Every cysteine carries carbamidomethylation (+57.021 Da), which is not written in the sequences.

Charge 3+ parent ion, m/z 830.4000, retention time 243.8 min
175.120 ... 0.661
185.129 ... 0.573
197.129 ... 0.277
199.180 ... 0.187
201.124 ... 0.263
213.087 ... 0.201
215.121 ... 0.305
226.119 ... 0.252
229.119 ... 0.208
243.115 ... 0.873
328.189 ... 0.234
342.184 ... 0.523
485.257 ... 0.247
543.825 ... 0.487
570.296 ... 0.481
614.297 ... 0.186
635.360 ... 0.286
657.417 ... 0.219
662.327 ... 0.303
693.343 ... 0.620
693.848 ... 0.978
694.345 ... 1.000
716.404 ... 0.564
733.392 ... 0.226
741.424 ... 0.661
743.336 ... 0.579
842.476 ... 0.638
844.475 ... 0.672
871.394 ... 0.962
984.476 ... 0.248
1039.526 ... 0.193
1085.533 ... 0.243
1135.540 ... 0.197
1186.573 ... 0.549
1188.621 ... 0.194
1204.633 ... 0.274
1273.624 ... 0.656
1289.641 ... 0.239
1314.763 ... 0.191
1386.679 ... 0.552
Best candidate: VDLEQFN(deam)QQLSTTIQEEFYR (confidence 0.40); or VDLEQ(deam)FNQQLSTTIQEEFYR (confidence 0.20); or VDLEQFNQ(deam)QLSTTIQEEFYR (confidence 0.20); or VDLEQFNQQ(deam)LSTTIQEEFYR (confidence 0.15)
Source protein: DNA replication licensing factor MCM6 (MCM6, Q14566)
Species: Homo sapiens
Neutral mass: 2488.178 Da
Identified fragments (top candidate): y11²⁺+i at 694.345, y11²⁺ at 693.848, y6 at 871.394, y1 at 175.120, y10 at 1273.624, y5 at 743.336, y11 at 1386.679, y9 at 1186.573, y7 at 984.476, y3 at 485.257, y8 at 1085.533, b3 at 328.189, y4 at 614.297

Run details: Sample from Homo sapiens. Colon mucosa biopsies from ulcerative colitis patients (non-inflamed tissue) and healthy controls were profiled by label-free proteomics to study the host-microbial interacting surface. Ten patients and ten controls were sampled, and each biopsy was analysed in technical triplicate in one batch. Sample details: material: colon mucosa biopsy (sigmoid); clinical group: ulcerative colitis (non-inflamed tissue); method: nanoLC C18, Q Exactive Plus, positive DDA, label-free. Fragmentation was carried out by HCD.